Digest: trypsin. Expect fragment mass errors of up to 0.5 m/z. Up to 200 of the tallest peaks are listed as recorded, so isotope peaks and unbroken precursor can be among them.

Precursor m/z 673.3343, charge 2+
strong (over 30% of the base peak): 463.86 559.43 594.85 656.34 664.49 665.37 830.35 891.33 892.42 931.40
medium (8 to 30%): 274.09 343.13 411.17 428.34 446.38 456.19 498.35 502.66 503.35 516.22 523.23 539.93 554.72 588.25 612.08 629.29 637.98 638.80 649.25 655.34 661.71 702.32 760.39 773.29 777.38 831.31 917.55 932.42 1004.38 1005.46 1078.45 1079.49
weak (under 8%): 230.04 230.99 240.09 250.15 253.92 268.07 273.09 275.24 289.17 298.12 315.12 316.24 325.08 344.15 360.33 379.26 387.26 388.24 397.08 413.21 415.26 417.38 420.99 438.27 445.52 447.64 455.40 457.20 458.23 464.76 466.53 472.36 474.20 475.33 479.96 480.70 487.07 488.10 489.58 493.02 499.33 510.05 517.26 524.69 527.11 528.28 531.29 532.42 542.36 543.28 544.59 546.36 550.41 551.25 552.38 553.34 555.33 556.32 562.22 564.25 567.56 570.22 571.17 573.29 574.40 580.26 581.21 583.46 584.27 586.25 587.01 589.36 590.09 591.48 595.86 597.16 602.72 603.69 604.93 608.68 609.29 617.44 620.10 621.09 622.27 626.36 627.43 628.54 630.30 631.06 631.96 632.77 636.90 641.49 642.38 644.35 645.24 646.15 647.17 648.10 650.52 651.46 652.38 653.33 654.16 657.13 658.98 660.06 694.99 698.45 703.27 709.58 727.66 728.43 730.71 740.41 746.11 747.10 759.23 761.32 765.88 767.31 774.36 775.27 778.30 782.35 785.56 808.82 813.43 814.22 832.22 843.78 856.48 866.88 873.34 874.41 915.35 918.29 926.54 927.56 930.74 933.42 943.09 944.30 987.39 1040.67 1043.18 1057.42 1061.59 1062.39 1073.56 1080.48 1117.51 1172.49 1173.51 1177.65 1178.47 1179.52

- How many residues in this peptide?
  14 residues long.

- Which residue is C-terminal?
  Arginine, i.e. R.

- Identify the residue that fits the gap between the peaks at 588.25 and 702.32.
  The gap amounts to 114.07; the matching residue is asparagine (N) at residue mass 114.04.

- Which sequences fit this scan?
  1. APVFTGANNNAGGR (99%)

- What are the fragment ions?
  250.15 b3-H2O, 268.07 b3, 289.17 y3, 343.13 y4-NH3, 415.26 b4, 456.19 y5-H2O, 474.20 y5, 498.35 b5-H2O, 499.33 b5-H2O isotope, 516.22 b5, 517.26 b5 isotope, 539.93 y11 2+, 573.29 b6, 588.25 y6, 637.98 y13 2+, 644.35 b7, 664.49 precursor-H2O 2+, 702.32 y7, 703.27 y7 isotope, 773.29 y8, 774.36 y8 isotope, 830.35 y9, 831.31 y9 isotope, 931.40 y10, 1057.42 b11, 1078.45 y11, 1079.49 y11 isotope

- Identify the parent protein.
  Uncharacterized protein (CHLRE_07g344900v5, A0A2K3DKV6), residues 308 to 321.